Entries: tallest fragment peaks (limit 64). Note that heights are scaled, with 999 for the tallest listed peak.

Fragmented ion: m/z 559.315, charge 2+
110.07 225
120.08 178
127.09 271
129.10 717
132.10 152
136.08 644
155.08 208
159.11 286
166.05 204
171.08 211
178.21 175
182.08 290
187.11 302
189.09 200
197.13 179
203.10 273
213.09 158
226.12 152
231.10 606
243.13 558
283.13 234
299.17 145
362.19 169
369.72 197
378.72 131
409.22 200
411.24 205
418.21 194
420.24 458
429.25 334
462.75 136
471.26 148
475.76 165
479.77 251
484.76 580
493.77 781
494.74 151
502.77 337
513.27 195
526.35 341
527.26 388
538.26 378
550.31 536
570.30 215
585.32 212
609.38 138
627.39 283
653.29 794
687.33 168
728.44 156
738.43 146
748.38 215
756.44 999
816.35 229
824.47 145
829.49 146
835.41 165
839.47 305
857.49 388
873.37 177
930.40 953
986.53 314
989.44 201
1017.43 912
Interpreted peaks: y1 132.10 | y2-H2O 243.13 | y3 362.19 | b6-H2O^2 369.72 | b6^2 378.72 | b7-H2O^2 420.24 | b7^2 429.25 | b8-H2O^2 484.76 | b8^2 493.77 | b4 526.35 | parent-H2O^2 550.31 | b5-H2O 609.38 | b5 627.39 | a6 728.44 | b6-H2O 738.43 | b6 756.44 | a7 829.49 | b7-H2O 839.47 | b7 857.49 | b8 986.53
Best candidate: RQKLTETEL
ID confidence: high, 99%
Other contenders: none in contention
Modified residues: none
Monoisotopic mass: 1116.6139 Da
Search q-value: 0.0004
Precursor neutral mass: 1116.615 Da
Residues whose order the peaks leave open: R1-L4

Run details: The biological source of the sample is Homo sapiens. Experimental condition: extract: HLA-I bound peptides (immunoprecipitation). Data were acquired on peptides that had not been treated with a protease. Tandem mass spectra were obtained on Orbitrap Fusion Lumos by means of HCD fragmentation.